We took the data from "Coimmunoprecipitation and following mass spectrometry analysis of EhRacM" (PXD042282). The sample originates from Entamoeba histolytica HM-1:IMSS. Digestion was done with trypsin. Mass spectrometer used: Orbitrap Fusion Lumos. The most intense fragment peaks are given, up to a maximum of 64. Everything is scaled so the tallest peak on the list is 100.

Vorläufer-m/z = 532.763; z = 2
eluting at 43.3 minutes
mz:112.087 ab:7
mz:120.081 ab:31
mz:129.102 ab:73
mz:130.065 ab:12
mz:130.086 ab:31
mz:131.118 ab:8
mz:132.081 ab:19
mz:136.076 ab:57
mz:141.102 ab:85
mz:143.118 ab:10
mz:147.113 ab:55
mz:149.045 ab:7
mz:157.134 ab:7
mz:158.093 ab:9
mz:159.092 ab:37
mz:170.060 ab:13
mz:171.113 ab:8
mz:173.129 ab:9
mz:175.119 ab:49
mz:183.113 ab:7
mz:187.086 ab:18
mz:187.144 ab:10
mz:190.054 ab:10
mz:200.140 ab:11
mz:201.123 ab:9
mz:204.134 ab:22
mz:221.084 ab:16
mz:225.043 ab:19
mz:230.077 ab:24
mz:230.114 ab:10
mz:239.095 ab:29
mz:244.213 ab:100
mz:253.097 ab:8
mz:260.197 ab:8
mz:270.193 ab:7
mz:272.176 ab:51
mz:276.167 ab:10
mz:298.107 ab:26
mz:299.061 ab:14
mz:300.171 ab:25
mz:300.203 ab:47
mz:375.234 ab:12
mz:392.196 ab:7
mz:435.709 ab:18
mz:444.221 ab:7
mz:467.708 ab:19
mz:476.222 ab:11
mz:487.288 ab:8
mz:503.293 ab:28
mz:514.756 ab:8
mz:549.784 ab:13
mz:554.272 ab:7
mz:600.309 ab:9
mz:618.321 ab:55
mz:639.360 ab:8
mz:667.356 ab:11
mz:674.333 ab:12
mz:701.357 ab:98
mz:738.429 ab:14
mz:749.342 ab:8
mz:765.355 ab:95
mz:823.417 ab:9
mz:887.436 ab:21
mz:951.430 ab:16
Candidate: LWM(ox)DQVTR
Confidence: 0.99
Modifications: oxidation on M3; Share of listed intensity explained: 37%; Cleavages seen: 7 of 7; Source protein: Aldose reductase, putative (EHI_178670, C4LUT1); Protein's organism: Entamoeba histolytica; Residues the ladder does not order: none
Interpreted peaks:
m/z 112.087: Imm-R-NH3
m/z 158.093: y1-NH3
m/z 159.092: Imm-W
m/z 175.119: y1
m/z 272.176: a2
m/z 276.167: y2
m/z 300.171: b2
m/z 375.234: y3
m/z 444.221: y7-CH4SO^2
m/z 467.708: y7-NH3^2
m/z 476.222: y7^2
m/z 503.293: y4
m/z 600.309: y5-H2O
m/z 618.321: y5
m/z 701.357: y6-CH4SO
m/z 765.355: y6
m/z 887.436: y7-CH4SO
m/z 951.430: y7